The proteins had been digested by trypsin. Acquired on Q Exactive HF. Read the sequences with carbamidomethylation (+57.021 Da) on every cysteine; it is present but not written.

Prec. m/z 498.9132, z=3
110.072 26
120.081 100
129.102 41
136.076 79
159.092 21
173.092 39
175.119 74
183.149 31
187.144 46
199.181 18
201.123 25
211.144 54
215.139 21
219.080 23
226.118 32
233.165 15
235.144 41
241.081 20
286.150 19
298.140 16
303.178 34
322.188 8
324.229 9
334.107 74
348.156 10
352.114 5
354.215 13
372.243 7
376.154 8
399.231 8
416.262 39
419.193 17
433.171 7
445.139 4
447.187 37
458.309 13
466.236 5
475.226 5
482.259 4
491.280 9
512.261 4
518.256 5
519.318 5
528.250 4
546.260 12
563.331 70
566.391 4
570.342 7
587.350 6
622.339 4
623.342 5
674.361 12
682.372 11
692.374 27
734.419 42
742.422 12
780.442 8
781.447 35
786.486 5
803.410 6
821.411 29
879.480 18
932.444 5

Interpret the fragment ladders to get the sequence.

The precursor at m/z 498.9132, charge 3+, has a neutral mass of 1493.718 Da.

y ions read from the C-terminal end; the starting point is water plus a proton (19.018):
y1 175.119: +156.101 = R
y2 303.178: +128.059 = Q
y3 416.262: +113.084 = L/I
y4 563.331: +147.069 = F
y5 692.374: +129.043 = E
y6 821.411: +129.037 = E
Subtracting the last y ion from MH+: 673.31 = an open gap

b series, read from the N-terminus, starting from a proton (1.007):
b2 219.080: +218.073 = a gap that fits A + M(+15.99), or M + S (order open)
b3 334.107: +115.027 = D
b4 447.187: +113.080 = L/I
b5 546.260: +99.073 = V

Across the two ladders, b 546.260 to the complement of y 821.411: 128.06 = Q

Result: <218.073>DLVQEEFLQR, incomplete where a mass is shown. Any L could be I.

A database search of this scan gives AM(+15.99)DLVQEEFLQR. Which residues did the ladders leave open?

Gap 218.073 -> AM(+15.99) (218.073)
The peptide's calculated mass is 1493.718 Da.

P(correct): 0.99
Peak assignments:
imm(F): 120.081
y1: 175.119
b3: 334.107
y4: 563.331
y3: 416.262
b4: 447.187
y2: 303.178
y6: 821.411
y5: 692.374
b2: 219.080
y2-NH3: 286.150
a4: 419.193
y5-H2O: 674.361
b5: 546.260
internal M(+15.99)DL: 376.154
y3-NH3: 399.231
y6-H2O: 803.410
y7-NH3: 932.444
y7-H2O 2+: 466.236
internal M(+15.99)DLV: 475.226
b5-H2O: 528.250
b5-CH4SO: 482.259